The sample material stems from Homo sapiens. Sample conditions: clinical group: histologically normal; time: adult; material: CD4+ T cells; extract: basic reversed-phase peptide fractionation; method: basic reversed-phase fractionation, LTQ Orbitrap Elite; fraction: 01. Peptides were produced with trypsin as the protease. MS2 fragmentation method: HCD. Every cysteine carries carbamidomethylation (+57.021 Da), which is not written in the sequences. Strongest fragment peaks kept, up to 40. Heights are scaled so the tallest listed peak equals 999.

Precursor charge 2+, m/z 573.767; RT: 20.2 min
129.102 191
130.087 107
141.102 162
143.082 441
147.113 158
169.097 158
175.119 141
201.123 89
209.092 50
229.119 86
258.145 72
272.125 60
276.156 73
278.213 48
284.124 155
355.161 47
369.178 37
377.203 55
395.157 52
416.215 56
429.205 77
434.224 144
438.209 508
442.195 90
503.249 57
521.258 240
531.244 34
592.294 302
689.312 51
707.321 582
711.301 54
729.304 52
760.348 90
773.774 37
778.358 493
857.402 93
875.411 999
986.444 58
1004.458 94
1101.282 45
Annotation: {"y1": 147.113, "y2": 276.156, "y3": 377.203, "y4": 434.224, "y5": 521.258, "y6": 592.294, "y7": 707.321, "y8": 778.358, "y9": 875.411, "y9^2": 438.209, "y10": 1004.458, "b1": 143.082, "b2": 272.125, "b3": 369.178, "y1-H2O": 129.102, "y1-NH3": 130.087, "y2-H2O": 258.145, "y4-H2O": 416.215, "y5-H2O": 503.249, "y7-H2O": 689.312, "y8-H2O": 760.348, "y9-H2O": 857.402, "y9-H2O^2": 429.205, "y10-H2O": 986.444, "internal PA-CO": 141.102, "internal PA": 169.097, "internal PAD": 284.124, "internal PADA": 355.161, "internal PADAS": 442.195}
Top hit: (carb)-VEPADASGTEK (almost certain)
Modifications: carbamylation on the N-terminus; Formula: C46H75N13O21; Calculated mass: 1145.5200 Da; Intensity explained: 89%; Measured neutral mass: 1145.519 Da; Order not shown by the fragments: none